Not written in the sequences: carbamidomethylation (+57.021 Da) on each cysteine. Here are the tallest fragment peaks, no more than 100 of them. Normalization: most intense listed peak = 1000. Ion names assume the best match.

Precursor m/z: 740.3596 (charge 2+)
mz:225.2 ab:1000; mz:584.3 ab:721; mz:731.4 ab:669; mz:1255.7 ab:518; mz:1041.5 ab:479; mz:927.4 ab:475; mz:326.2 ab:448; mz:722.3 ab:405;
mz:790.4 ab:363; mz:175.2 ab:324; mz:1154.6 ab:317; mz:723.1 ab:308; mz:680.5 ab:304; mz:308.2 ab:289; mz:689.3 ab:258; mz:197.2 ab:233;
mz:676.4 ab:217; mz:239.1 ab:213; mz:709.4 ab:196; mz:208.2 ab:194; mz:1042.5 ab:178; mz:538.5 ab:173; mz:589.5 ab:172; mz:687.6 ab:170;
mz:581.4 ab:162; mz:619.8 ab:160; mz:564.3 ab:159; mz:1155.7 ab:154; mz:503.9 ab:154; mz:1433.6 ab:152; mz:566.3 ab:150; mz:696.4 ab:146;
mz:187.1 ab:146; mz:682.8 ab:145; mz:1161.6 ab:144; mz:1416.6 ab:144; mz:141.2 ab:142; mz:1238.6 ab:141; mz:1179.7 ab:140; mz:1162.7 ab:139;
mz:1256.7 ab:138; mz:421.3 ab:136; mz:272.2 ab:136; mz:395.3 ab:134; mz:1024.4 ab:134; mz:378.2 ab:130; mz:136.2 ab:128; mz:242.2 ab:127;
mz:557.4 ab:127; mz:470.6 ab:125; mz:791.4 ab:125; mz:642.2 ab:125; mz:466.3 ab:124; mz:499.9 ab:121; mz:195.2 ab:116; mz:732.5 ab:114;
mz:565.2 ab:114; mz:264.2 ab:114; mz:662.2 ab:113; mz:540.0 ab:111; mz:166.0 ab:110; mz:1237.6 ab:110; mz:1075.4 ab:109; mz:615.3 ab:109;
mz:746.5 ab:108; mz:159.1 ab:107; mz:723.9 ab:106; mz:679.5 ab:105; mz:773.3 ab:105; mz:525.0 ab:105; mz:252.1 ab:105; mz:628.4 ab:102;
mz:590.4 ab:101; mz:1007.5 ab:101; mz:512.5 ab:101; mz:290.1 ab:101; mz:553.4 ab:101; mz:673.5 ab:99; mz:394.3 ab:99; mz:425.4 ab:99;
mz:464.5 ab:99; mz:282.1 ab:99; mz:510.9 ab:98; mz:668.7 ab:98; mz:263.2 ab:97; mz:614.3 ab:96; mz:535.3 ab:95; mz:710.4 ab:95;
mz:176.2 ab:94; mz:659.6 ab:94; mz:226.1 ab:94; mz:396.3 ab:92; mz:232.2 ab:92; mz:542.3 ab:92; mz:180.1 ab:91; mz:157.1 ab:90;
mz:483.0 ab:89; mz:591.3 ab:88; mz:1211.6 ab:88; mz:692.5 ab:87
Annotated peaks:
175.2 → y1
232.2 → y2
395.3 → y3
542.3 → y4
689.3 → y5
790.4 → y6
927.4 → y7
1041.5 → y8
1154.6 → y9
1255.7 → y10
628.4 → y10 2+
225.2 → b2
326.2 → b3
553.4 → b5
157.1 → y1-H2O
378.2 → y3-NH3
1238.6 → y10-NH3
308.2 → b3-H2O
421.3 → b4-H2O
535.3 → b5-H2O
197.2 → a2
773.3 → b7-H2O or y6-NH3
731.4 → parent-H2O 2+
136.2 → Imm-Y
1042.5 → y8 iso1
1155.7 → y9 iso1
1256.7 → y10 iso1
Interpretation: SHTLNHTFFYGR
Conf.: very high
Modifications: none | Precursor error: -0.6 ppm | Explained intensity: 41% | Backbone bonds with an ion: 10 of 11 | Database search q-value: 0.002 | Protein match: Zinc finger FYVE domain-containing protein 1 (ZFYVE1, Q9HBF4)

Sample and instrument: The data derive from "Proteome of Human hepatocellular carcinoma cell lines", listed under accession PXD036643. Origin (species): Homo sapiens. Conditions of this sample: run type: fraction series; strain: HCCLM3; material: cultured cells; health: hepatocellular carcinoma; medium: DMEM with 10% fetal bovine serum; extract: whole-cell lysate tryptic peptides, high-pH reversed-phase fractionated; fraction: 6. Cleaved with trypsin. Peptides were fragmented with HCD and the spectra were recorded on Q Exactive HF. MS2 resolution: low (0.5 m/z tolerance).